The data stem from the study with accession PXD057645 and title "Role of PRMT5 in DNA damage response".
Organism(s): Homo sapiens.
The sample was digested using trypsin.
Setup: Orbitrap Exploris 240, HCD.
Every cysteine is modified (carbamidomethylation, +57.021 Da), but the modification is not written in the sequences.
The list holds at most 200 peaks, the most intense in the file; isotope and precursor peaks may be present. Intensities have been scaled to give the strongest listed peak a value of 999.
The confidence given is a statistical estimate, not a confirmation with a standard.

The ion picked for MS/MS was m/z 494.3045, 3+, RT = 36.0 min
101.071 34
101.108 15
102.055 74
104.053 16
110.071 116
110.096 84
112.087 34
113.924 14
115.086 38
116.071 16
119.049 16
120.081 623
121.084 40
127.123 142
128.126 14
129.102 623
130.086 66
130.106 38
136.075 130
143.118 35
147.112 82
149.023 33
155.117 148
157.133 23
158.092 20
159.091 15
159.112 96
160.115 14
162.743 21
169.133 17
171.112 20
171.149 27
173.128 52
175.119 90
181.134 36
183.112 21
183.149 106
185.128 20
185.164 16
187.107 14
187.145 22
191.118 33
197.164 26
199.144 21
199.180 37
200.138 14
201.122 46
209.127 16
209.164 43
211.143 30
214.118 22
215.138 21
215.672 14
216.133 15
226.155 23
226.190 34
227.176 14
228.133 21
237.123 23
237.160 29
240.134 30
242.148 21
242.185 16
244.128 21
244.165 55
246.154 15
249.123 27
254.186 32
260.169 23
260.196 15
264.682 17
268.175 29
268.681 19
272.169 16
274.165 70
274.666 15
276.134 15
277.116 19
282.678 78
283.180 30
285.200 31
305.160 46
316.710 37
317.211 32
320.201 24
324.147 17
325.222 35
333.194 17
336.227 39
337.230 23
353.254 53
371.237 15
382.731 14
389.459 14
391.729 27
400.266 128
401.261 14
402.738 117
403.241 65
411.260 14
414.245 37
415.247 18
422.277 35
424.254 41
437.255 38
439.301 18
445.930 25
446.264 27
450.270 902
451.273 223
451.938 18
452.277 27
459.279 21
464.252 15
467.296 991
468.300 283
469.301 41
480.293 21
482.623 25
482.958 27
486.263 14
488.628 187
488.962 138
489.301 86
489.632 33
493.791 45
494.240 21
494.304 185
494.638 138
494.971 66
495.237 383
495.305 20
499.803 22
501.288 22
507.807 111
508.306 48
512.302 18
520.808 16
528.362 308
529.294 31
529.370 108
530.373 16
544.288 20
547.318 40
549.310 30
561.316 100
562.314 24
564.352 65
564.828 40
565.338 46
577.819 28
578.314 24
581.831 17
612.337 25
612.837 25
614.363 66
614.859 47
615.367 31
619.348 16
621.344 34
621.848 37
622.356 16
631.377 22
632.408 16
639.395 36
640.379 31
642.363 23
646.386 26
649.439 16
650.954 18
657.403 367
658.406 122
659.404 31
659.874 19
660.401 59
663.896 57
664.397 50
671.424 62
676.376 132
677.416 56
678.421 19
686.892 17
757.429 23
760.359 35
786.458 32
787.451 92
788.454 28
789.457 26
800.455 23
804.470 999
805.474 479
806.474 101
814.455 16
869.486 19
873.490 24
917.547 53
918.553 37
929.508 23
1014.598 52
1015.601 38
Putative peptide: (+26.02)-KVVNPLFEKRPK
Match confidence: probable
Error: -0.6 ppm; Bonds covered: 11 of 11; From protein: Large ribosomal subunit protein eL8 (RPL7A, P62424); Location: 26-37; Observed mass: 1479.892 Da; Residues the ladder does not order: none
Ions assigned: 147.112 y1 +K, 244.165 y2 +P, 400.266 y3 +R, 528.362 y4 +K, 264.682 y4++, 657.403 y5 +E, 804.470 y6 +F, 402.738 y6++, 917.547 y7 +L, 459.279 y7++, 1014.598 y8 +P, 507.807 y8++, 564.828 y9++ +N, 614.363 y10++ +V, 663.896 y11++ +V, 155.117 b1 +(+26.02)-K, 254.186 b2 +V, 353.254 b3 +V, 467.296 b4 +N, 564.352 b5 +P, 282.678 b5++, 129.102 y1-H2O, 130.086 y1-NH3, 226.155 y2-H2O, 639.395 y5-H2O, 640.379 y5-NH3, 320.201 y5-H2O++, 786.458 y6-H2O, 787.451 y6-NH3, 237.160 b2-NH3, 336.227 b3-NH3, 450.270 b4-NH3, 547.318 b5-NH3, 274.165 b5-NH3++, 660.401 b6-NH3, 127.123 a1, 226.190 a2, 439.301 a4, 488.628 prec-NH3+++, 494.304 prec+++, 171.149 internal-VV-CO, 183.149 internal-PL-CO, 199.144 internal-VV, 211.143 internal-PL, 214.118 internal-VN, 249.123 internal-FE-CO, 277.116 internal-FE, 285.200 internal-KR, 414.245 internal-EKR, 424.254 internal-VNPL, 561.316 internal-FEKR, 101.108 immonium K, 102.055 immonium E, 112.087 immonium R-NH3, 120.081 immonium F, 121.084 immonium F M+1, 128.126 a1 M+1, 130.106 y1-H2O M+1, 274.666 b5-NH3++ M+1, 283.180 b5++ M+1, 403.241 y6++ M+1, 415.247 internal-EKR M+1, 451.273 b4-NH3 M+1, 452.277 b4-NH3 M+2, 468.300 b4 M+1, 469.301 b4 M+2, 488.962 prec-NH3+++ M+1, 494.638 prec+++ M+1, 494.971 prec+++ M+2, 495.305 prec+++ M+3, 508.306 y8++ M+1, 529.370 y4 M+1, 530.373 y4 M+2, 614.859 y10++ M+1, 658.406 y5 M+1, 659.404 y5 M+2, 664.397 y11++ M+1, 788.454 y6-NH3 M+1, 789.457 y6-NH3 M+2, 805.474 y6 M+1, 806.474 y6 M+2, 918.553 y7 M+1, 1015.601 y8 M+1